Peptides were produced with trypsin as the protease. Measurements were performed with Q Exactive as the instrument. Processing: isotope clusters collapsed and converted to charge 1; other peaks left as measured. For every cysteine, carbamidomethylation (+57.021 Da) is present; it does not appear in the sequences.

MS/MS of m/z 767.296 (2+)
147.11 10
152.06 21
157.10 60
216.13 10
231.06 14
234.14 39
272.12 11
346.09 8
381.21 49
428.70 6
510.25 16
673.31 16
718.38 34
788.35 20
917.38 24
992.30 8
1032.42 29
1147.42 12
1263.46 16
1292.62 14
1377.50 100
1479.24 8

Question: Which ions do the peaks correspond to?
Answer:
y1: 147.11
y2: 234.14
y3: 381.21
y4: 510.25
y5: 673.31
y6: 788.35
y7: 917.38
y8: 1032.42
y9: 1147.42
y11: 1377.50
b2: 157.10
b3: 272.12
y2-H2O: 216.13
internal DD: 231.06
internal DDD: 346.09

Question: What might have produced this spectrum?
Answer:
  GVDDDDEDYEFSK	high, 99%